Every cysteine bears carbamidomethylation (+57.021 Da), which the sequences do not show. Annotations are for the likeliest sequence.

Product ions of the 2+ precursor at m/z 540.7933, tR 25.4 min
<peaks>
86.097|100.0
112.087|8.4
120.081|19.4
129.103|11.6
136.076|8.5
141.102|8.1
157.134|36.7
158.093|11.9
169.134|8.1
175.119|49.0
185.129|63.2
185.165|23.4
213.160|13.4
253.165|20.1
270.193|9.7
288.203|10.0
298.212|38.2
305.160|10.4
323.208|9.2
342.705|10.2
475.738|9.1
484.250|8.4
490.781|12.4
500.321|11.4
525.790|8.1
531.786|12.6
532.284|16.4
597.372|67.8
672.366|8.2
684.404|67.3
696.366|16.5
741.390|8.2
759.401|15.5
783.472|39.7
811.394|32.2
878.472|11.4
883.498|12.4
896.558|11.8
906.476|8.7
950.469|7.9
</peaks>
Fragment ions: 175.119: y1 +R, 696.366: y6, 811.394: y7 +D, 484.250: y8 2+ +R, 270.193: b2 +LR, 672.366: b6, 759.401: b7 +S, 906.476: b8 +F, 158.093: y1-NH3, 305.160: y2-NH3, 950.469: y8-NH3, 475.738: y8-NH3 2+, 253.165: b2-NH3, 741.390: b7-H2O, 878.472: a8, 531.786: prec-H2O 2+, 532.284: prec-NH3 2+, 86.097: immonium L/I, 112.087: immonium R-NH3, 120.081: immonium F
Proposed sequence: LRDSSLSFR
Estimated confidence: confident
Monoisotopic mass: 1079.5724 Da
From protein: Uncharacterized protein (FRAAL6597, Q0RBG6)
Location: 95-103
Precursor neutral mass: 1079.572 Da
Likely interfering peptide: ALIVSPPKAGK, charge 2, m/z 540.84; its peaks: 185.129: b2, 298.212: b3, 500.321: y5, 597.372: y6, 684.404: y7, 783.472: y8, 896.558: y9

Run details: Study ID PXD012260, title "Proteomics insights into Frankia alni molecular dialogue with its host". The sample derives from Frankia alni ACN14a. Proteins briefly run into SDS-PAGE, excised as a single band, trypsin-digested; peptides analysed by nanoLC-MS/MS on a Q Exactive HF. The sample: strain: ACN14a. Digest: trypsin.